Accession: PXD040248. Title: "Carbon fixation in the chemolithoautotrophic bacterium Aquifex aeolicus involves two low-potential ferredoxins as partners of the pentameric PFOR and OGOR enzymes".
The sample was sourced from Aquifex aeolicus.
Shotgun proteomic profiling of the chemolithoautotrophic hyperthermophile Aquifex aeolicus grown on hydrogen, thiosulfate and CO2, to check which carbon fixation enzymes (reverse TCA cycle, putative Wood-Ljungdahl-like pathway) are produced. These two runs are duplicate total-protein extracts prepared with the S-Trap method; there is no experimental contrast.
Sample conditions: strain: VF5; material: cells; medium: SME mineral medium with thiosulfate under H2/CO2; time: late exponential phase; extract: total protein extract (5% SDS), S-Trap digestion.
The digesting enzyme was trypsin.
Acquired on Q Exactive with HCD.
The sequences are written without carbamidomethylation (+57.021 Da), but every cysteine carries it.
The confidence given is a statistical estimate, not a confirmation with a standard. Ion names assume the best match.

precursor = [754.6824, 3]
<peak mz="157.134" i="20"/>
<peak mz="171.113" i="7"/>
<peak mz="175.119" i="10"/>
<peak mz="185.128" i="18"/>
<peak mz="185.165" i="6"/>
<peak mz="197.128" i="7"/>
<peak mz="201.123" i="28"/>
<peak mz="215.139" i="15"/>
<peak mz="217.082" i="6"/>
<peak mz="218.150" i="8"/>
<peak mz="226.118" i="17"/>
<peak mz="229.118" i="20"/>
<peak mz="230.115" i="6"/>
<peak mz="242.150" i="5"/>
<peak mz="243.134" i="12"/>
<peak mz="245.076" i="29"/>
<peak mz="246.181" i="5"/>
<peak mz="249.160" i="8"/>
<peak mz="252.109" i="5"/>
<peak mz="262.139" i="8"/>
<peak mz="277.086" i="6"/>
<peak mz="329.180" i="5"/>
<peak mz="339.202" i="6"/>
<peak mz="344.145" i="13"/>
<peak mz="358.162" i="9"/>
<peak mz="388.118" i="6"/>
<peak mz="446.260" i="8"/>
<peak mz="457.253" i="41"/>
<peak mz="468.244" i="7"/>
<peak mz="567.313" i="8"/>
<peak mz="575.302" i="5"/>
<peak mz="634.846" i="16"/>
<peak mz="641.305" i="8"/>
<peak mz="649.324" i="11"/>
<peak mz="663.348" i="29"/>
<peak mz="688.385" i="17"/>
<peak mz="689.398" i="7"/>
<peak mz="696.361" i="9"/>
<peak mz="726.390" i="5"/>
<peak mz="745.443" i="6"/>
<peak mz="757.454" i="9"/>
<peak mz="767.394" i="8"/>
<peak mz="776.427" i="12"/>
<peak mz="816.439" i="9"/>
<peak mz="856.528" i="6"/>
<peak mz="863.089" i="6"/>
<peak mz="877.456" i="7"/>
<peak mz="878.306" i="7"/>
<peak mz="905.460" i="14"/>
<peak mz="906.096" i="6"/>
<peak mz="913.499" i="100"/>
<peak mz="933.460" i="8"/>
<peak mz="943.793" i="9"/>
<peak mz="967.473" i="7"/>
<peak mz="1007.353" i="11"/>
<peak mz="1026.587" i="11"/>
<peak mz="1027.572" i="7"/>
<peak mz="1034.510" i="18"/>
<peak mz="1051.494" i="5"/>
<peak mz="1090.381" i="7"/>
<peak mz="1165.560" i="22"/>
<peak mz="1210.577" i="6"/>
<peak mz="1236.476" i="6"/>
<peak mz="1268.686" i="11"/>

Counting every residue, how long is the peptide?
19 residues in total.

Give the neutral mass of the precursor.
It comes to 2261.025 Da, via (m/z − 1.00728) × 3.

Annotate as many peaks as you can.
218.150 y2+; 446.260 y4+; 575.302 y5+; 688.385 y6+; 816.439 y7+; 913.499 y8+; 457.253 y8++; 1026.587 y9+; 229.118 b2+; 358.162 b3+; 878.306 b7+; 1007.353 b8+; 1236.476 b10+; 329.180 y3-H2O+; 1090.381 b9-H2O+; 201.123 a2+; 339.202 int QLP; 468.244 int PQLE; 567.313 int PQLEV; 696.361 int PQLEVE

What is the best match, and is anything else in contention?
DLEEM(ox)EDETQLPQLEVEAK
Estimated confidence: secure
Could also be: nothing close

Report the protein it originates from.
Succinate--CoA ligase [ADP-forming] subunit beta (sucC, O67546), residues 224 to 242.

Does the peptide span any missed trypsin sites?
Missed sites: 0.